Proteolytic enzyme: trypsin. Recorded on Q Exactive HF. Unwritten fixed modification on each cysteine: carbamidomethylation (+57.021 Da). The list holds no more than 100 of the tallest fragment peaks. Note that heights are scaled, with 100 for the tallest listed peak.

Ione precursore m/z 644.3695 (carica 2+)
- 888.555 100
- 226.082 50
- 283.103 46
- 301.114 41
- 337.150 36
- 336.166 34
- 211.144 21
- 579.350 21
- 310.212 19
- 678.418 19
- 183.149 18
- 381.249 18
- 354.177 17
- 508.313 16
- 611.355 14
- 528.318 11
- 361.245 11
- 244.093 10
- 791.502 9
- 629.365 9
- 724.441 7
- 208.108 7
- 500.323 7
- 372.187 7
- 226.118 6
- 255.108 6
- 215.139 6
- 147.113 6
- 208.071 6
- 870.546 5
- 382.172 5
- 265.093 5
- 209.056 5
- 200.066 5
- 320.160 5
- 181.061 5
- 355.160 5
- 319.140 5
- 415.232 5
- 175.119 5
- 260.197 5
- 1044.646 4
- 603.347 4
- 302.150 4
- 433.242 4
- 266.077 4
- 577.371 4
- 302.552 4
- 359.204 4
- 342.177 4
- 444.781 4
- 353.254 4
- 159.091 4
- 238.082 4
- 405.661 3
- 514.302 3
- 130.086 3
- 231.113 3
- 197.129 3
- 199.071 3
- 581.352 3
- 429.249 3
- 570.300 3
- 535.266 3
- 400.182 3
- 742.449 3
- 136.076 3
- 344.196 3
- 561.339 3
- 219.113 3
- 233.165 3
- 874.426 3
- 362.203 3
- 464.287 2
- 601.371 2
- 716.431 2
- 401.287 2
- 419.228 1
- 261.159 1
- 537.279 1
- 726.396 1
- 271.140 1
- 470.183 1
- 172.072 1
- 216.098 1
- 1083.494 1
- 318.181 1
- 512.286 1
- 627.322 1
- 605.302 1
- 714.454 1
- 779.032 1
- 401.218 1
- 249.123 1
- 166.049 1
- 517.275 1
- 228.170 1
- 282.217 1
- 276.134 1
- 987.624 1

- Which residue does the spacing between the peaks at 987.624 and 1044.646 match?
  The difference is 57.022, which corresponds to glycine (G), residue mass 57.021.

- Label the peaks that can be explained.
  y8 888.555
b2-H2O 226.082
b3-H2O 283.103
b3 301.114
internal PL 211.144
y5 579.350
internal VPL 310.212
y6 678.418
internal PL-CO 183.149
internal PLVA 381.249
y4 508.313
internal PLVAF 528.318
y3 361.245
b2 244.093
y7 791.502
internal PLVAFT 629.365
a4 372.187
internal TL 215.139
y1 147.113
y8-H2O 870.546
b4-H2O 382.172
internal AFT 320.160
y2 260.197
y10 1044.646
internal AFT-H2O 302.150
internal AFTL 433.242
y8(2+) 444.781
y1-NH3 130.086
internal FT-H2O 231.113
internal VP 197.129
b4 400.182
y5-H2O 561.339
internal AF 219.113
internal VAFT 419.228
internal NGV 271.140
internal NG 172.072
a2 216.098
internal VAF 318.181
internal FT 249.123
y9 987.624

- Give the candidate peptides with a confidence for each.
  ENGVPLVAFTLK
Est. probability: 99%

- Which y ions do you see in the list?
  y1, y2, y3, y4, y5, y6, y7, y8, y9 and y10.